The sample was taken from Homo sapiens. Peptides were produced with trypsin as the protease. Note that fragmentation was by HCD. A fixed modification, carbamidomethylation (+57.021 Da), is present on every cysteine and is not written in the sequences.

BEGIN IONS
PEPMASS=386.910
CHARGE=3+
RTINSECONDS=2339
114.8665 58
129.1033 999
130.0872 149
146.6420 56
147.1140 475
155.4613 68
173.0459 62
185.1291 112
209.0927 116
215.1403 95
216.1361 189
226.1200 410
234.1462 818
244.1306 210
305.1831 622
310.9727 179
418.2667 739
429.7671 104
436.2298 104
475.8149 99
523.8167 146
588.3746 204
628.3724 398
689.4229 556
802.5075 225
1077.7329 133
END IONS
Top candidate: LN[Deamidated]KITGLLASK, high, 99%
Modifications: deamidation on N2; Chemical formula: C52H95N13O16; Explained intensity: 79%; Backbone bonds with an ion: 8 of 10; Order not shown by the fragments: L1-K3
Assigned peaks:
m/z 147.1140: y1
m/z 234.1462: y2
m/z 305.1831: y3
m/z 418.2667: y4
m/z 588.3746: y6
m/z 689.4229: y7
m/z 802.5075: y8
m/z 628.3724: b6
m/z 129.1033: y1-H2O
m/z 130.0872: y1-NH3
m/z 216.1361: y2-H2O
m/z 185.1291: LA internal
m/z 215.1403: IT internal
m/z 244.1306: N[Deamidated]K internal